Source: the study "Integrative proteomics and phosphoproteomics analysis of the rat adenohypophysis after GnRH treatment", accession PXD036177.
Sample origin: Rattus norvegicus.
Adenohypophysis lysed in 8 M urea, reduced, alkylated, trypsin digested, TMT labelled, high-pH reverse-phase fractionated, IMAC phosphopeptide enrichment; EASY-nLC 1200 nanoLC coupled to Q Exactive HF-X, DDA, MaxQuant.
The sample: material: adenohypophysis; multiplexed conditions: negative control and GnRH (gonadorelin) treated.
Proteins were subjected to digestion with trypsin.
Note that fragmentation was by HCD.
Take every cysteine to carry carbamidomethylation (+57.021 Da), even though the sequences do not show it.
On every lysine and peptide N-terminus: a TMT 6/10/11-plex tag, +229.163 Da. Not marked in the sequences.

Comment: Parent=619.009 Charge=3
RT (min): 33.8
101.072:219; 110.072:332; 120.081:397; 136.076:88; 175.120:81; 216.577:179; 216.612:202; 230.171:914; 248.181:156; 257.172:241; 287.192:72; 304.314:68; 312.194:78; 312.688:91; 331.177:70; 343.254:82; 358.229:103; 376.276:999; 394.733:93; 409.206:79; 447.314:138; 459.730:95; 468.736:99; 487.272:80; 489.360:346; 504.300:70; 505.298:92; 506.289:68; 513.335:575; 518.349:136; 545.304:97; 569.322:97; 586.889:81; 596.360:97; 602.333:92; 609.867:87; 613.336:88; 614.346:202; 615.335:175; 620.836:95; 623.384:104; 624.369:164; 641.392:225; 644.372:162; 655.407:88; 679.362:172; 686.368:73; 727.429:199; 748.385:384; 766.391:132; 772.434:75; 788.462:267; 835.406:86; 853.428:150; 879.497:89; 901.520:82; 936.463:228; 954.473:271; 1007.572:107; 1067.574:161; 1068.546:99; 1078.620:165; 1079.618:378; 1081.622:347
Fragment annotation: 376.276 [y1 +K], 513.335 [y2 +H], 257.172 [y2(2+)], 641.392 [y3 +Q], 788.462 [y4 +F], 394.733 [y4(2+)], 679.362 [b4], 766.391 [b5 +S], 853.428 [b6 +S], 954.473 [b7 +T], 623.384 [y3-H2O], 624.369 [y3-NH3], 312.688 [y3-NH3(2+)], 748.385 [b5-H2O], 835.406 [b6-H2O], 936.463 [b7-H2O], 613.336 [precursor-NH3(3+)], 101.072 [imm Q], 110.072 [imm H], 120.081 [imm F], 230.171 [cleaved tag]
Putative peptide: SFSQSSTLFQHK
Certainty: 99%
Other candidates: none
Mods: only the fixed ones | Elemental formula: C78[13C]8H133N19[15N]2O24 | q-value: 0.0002 | Protein: Zinc finger protein 22 (Znf22, Q9ERU2) | Position in protein: 63-74 | Protein's organism: Rattus norvegicus | Residues whose order the peaks leave open: S1-Q4